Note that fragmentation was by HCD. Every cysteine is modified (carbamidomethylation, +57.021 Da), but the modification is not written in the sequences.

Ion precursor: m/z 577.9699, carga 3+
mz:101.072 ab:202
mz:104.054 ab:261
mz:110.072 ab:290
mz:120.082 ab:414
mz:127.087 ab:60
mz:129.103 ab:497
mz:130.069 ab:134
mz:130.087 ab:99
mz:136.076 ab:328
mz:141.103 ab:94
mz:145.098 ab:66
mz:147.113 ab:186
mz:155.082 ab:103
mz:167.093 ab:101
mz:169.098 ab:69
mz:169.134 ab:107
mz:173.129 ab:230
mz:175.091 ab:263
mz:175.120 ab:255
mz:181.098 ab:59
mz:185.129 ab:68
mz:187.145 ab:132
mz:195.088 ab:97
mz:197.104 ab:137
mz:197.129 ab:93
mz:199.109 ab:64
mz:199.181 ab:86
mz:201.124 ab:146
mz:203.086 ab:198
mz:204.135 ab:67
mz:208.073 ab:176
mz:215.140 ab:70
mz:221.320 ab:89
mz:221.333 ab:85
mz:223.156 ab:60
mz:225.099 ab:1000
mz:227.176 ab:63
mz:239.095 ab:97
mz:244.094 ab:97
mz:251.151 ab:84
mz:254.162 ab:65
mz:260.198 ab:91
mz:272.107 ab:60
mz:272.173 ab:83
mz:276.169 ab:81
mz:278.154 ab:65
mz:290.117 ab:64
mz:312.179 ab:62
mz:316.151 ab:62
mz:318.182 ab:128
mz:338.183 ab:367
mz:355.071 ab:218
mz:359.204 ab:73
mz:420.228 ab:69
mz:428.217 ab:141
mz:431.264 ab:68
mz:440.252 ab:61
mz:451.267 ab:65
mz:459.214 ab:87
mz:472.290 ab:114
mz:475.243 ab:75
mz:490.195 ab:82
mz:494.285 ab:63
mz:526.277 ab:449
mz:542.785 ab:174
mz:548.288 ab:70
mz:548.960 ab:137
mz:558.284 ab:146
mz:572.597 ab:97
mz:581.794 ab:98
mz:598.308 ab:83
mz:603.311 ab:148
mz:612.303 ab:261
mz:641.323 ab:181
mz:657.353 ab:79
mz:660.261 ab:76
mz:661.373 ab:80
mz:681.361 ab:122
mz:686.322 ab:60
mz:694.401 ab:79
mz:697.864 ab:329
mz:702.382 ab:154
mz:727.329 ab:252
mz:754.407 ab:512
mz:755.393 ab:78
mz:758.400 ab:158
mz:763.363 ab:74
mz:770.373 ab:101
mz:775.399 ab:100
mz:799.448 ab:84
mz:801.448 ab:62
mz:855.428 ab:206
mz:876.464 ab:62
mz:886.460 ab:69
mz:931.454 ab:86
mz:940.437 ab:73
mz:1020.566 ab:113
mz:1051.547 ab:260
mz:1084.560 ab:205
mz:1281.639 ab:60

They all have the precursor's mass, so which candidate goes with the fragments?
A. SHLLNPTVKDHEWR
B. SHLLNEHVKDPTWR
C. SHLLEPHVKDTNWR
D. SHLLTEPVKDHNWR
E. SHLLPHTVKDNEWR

D, sequence SHLLTEPVKDHNWR. Totals of matched b and y ions: 8 for A, 8 for B, 9 for C, 16 for D and 8 for E.

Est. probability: 0.99
Fragment matches:
| m/z | ion |
|---|---|
| 225.099 | b2 |
| 754.407 | y12 2+ |
| 526.277 | y8 2+ |
| 338.183 | b3 |
| 697.864 | y11 2+ |
| 110.072 | imm. H |
| 612.303 | y4 |
| 1051.547 | y8 |
| 175.120 | y1 |
| 727.329 | y5 |
| 855.428 | y6 |
| 641.323 | y10 2+ |
| 428.217 | y6 2+ |
| 197.104 | a2 |
| 548.960 | y13 3+ |
| 681.361 | b6 |
| 581.794 | y9-H2O 2+ |
| 475.243 | y3 |
| 451.267 | b4 |
| 494.285 | b9-H2O 2+ |
| 440.252 | int PVKD |
| 1281.639 | y10 |